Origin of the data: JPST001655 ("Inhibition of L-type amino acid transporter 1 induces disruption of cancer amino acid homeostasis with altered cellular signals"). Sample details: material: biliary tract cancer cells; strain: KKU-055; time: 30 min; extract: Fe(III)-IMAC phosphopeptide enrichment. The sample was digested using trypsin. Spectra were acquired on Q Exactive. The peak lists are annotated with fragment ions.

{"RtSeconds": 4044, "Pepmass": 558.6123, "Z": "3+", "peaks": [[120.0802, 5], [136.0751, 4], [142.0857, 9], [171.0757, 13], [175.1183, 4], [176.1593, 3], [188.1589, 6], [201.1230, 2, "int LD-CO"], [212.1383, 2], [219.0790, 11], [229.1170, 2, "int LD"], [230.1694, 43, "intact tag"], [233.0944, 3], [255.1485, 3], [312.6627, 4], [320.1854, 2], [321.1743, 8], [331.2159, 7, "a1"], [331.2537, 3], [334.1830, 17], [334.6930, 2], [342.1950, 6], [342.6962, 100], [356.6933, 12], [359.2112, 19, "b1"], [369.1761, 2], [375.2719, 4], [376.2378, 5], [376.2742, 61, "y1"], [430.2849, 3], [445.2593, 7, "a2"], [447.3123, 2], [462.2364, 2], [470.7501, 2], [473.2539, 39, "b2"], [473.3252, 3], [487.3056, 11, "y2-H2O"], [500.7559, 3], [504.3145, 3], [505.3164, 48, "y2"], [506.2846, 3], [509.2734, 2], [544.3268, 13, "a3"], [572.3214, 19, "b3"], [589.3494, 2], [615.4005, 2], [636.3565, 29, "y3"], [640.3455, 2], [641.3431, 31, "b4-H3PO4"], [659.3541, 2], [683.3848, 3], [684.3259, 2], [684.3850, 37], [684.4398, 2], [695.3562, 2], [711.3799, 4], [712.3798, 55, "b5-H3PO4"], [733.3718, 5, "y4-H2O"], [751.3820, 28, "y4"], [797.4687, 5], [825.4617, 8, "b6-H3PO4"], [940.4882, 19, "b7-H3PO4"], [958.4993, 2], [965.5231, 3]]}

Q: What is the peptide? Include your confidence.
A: (+229.16)-ENVS(+79.97)ALDMEK(+229.16)
Est. probability: 0.99

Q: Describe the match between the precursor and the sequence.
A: Using the theoretical m/z of 558.6122, one obtains an error of +0.1 ppm.

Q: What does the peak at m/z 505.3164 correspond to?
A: You are looking at y2 at m/z 505.3164, which corresponds to the last 2 residues (EK), charge 1+.

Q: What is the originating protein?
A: Pinin (PNN, Q9H307), residues 447 to 456.

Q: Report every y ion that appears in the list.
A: y1, y2, y3 and y4.